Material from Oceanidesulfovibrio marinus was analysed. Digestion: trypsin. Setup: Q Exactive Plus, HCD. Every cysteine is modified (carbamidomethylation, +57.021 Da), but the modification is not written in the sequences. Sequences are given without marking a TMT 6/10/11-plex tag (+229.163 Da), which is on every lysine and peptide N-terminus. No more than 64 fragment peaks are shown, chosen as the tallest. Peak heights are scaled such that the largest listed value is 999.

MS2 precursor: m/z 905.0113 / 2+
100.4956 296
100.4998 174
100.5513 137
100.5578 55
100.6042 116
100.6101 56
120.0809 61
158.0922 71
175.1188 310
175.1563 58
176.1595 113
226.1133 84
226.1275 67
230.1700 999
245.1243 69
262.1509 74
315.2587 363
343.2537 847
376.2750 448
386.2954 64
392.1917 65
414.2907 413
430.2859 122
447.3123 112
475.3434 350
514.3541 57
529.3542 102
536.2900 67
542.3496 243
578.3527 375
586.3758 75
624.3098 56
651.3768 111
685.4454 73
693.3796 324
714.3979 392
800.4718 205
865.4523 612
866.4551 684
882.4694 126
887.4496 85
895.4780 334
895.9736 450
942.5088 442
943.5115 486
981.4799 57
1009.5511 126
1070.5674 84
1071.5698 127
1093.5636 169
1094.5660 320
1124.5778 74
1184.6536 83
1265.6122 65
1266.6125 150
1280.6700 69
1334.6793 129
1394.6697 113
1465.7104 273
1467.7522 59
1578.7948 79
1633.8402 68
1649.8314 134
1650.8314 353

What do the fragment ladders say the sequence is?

The precursor at m/z 905.0113, charge 2+, has a neutral mass of 1808.008 Da.

For the y series, read from the C-terminus and start from water plus a proton (19.018):
y1 376.2750: +357.2572 = K(+229.16)
y2 475.3434: +99.0684 = V
y? 1009.5511: +534.2077 = an unread stretch
y? 1124.5778: +115.0267 = possibly D
y? 1280.6700: +156.0922 = a gap that may be R, or G + V (this step gives no order)
Last y -> MH+ (whole peptide): 528.35 = a gap that may be L/I + W, after taking off the terminal +229.16 (this step gives no order)

Starting from a proton (1.007), the b series reads from the N-terminus:
b1 343.2537: +342.2464 = L/I with the terminal +229.16
b2 430.2859: +87.0322 = S
b3 529.3542: +99.0683 = V
b4 586.3758: +57.0216 = G
b5 685.4454: +99.0696 = V
b6 800.4718: +115.0264 = possibly D
b? 1334.6793: +534.2075 = an unread stretch
Going from the last b ion to the whole peptide (MH+ minus water): 456.33 = a gap that may be K(+229.16) + V (this step gives no order)

What the steps support is LSVGV{115.0264}{534.2075}VK; they leave the rest open. Any L could be I.

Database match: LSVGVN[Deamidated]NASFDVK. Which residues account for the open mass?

- N[Deamidated]: calculated 115.027, observed 115.0264
- NASFD: calculated 534.207, observed 534.2075
Total: 1808.009 Da calculated, 1808.008 Da from the precursor.

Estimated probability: 0.99
Ions assigned: 230.1700 -> whole tag, 343.2537 -> b1, 376.2750 -> y1, 315.2587 -> a1, 475.3434 -> y2, 800.4718 -> b6, 1334.6793 -> b11, 1009.5511 -> y7, 430.2859 -> b2, 529.3542 -> b3, 586.3758 -> b4, 1124.5778 -> y8, 685.4454 -> b5, 1280.6700 -> y10, 120.0809 -> Imm-F